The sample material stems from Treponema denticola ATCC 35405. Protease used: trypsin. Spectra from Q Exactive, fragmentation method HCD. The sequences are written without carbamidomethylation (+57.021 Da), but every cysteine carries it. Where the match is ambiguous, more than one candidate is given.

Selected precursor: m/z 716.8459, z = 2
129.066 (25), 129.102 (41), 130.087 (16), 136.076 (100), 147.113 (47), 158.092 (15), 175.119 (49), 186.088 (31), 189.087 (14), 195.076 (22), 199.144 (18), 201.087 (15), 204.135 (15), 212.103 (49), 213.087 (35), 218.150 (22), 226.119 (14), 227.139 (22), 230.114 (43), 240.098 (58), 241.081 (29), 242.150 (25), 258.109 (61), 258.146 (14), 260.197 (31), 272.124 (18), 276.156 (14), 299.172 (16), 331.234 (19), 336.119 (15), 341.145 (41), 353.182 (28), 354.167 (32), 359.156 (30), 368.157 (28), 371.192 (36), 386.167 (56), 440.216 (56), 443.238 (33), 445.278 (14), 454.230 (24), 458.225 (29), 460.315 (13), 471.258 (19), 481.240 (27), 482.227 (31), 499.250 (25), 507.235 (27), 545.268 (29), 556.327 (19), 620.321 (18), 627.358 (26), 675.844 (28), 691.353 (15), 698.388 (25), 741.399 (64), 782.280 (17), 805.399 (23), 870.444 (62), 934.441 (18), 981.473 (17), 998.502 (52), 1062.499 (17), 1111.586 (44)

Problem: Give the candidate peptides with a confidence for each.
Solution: QELQENAINM[Oxidation]AR (confidence 99%)

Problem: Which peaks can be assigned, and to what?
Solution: 158.092 = y1-NH3, 175.119 = y1, 230.114 = a2, 240.098 = b2-H2O, 241.081 = b2-NH3, 258.109 = b2, 299.172 = int. NAI, 353.182 = b3-H2O, 354.167 = b3-NH3, 371.192 = b3, 443.238 = y4-CH4SO, 471.258 = a4, 481.240 = b4-H2O, 482.227 = b4-NH3, 499.250 = b4, 507.235 = y4, 620.321 = y5, 627.358 = y6-CH4SO, 691.353 = y6, 741.399 = y7-CH4SO, 805.399 = y7, 870.444 = y8-CH4SO, 934.441 = y8, 998.502 = y9-CH4SO, 1062.499 = y9, 1111.586 = y10-CH4SO

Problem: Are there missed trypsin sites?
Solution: Missed cleavages: none.

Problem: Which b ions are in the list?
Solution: b2, b3 and b4.

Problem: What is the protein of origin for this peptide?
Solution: Flagellar M-ring protein FliF (fliF, Q73NE0), residues 539 to 550.